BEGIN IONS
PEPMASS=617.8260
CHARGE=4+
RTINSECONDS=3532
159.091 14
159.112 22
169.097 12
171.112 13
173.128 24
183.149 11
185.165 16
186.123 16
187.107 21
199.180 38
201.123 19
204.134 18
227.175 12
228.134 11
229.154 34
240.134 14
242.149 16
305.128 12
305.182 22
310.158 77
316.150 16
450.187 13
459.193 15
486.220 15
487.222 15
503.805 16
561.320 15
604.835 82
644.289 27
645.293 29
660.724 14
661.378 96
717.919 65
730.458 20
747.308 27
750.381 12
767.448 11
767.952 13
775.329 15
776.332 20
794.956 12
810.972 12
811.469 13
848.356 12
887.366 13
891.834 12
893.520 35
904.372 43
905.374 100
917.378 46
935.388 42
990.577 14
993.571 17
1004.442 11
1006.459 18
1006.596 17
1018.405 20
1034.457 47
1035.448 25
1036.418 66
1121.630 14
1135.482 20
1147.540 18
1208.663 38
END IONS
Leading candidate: DSQREMTSVLISDLYGRVITGK (confidence 99%)
Elemental formula: C105H178N30O36S | Calculated mass: 2467.2741 Da | Precursor error: +0.3 ppm | Bond coverage: 13 of 21
Fragment matches:
y2-H2O: 186.123
y2-NH3: 187.107
internal LI-CO: 199.180
y4-NH3++: 201.123
y2: 204.134
internal LI: 227.175
y3: 305.182
internal ISD: 316.150
b8-H2O++: 459.193
b4: 487.222
y9++: 503.805
y10++: 561.320
y11++: 604.835
y12++: 661.378
y13++: 717.919
y7: 730.458
b6: 747.308
y14++: 767.448
y14++ 13C: 767.952
y15++: 810.972
y15++ 13C: 811.469
b7: 848.356
y8: 893.520
b8-H2O: 917.378
b8: 935.388
a9: 1006.459
y9: 1006.596
b9: 1034.457
y10: 1121.630
b10: 1147.540
y11: 1208.663

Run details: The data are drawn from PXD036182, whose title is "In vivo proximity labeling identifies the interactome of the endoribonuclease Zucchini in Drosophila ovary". The sample derives from Drosophila melanogaster. The sample: material: ovary; genotype: transgenic Zucchini-TurboID; treatment: bait: Zucchini-TurboID; extract: streptavidin-enriched biotinylated peptides. Peptides were generated by digestion with trypsin. Spectra were recorded on Orbitrap Eclipse using HCD fragmentation.